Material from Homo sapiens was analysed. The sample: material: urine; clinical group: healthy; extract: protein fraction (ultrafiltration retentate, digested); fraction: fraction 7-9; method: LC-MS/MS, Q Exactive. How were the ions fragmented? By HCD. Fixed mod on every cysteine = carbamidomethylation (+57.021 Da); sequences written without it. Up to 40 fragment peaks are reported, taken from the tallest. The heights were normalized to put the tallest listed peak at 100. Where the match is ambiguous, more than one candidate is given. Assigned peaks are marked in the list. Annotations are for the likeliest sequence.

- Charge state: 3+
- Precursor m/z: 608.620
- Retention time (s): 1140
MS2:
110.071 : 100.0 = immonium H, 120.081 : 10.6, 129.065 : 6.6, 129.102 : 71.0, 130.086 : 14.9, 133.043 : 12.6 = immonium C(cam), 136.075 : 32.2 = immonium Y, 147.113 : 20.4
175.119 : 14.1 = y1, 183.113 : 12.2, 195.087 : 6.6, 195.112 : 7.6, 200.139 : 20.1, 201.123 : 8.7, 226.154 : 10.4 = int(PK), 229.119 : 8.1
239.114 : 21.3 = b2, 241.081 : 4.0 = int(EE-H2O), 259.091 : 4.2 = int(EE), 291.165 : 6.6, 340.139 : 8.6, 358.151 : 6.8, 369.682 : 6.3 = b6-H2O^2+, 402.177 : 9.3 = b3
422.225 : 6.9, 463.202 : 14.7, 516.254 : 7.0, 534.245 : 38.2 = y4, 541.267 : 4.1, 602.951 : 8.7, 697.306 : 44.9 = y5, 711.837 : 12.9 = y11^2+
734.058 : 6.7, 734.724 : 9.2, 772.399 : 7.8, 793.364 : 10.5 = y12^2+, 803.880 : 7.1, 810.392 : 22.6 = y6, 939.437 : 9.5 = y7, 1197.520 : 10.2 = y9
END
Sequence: HTYPKEEELYACQR, 0.99
Matched intensity: 56%
Cleavages seen: 8 of 13
Protein match: Transmembrane protein 59 (TMEM59, Q9BXS4)
Position in protein: 59-72
Taxon: Homo sapiens
Observed mass: 1822.838 Da
Residues the ladder does not order: H1-T2, P4-K5, A11-Q13